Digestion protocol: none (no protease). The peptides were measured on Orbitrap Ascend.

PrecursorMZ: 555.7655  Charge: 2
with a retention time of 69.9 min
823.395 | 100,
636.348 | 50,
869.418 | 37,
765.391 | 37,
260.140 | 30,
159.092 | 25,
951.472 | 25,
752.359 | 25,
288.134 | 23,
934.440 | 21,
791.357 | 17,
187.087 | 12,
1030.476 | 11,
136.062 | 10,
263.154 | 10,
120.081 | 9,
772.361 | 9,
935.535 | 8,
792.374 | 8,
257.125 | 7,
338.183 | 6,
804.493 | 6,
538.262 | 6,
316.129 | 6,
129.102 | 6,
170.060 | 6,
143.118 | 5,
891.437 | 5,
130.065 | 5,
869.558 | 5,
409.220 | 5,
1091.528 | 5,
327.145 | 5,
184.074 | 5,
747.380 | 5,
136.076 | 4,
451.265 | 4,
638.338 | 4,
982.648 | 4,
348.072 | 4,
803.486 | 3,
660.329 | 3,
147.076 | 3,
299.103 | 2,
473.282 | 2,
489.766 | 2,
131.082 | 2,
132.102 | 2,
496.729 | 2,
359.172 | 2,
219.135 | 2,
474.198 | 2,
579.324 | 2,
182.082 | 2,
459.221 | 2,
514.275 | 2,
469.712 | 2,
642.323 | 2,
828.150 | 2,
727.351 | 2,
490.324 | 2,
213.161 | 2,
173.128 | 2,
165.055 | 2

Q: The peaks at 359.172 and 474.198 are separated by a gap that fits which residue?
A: The step is 115.026; aspartate (D) has residue mass 115.027 and matches it.

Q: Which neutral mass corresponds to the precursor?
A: 1109.516 Da [(m/z − 1.00728) × 2].

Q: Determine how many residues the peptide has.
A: It contains 9 residues.

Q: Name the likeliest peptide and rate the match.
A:
1. TWADVEARY | 0.99

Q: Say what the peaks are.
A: Imm-Y (136.076) | Imm-W (159.092) | y1 (182.082) | a2 (260.140) | b2 (288.134) | y2 (338.183) | b3 (359.172) | y3 (409.220) | b4 (474.198) | y8-NH3++ (496.729) | y4 (538.262) | y6 (752.359) | y7 (823.395)

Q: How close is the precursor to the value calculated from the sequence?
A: A theoretical m/z of 555.7644 puts the error at +2.0 ppm.

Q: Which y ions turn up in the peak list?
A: y1, y2, y3, y4, y6 and y7.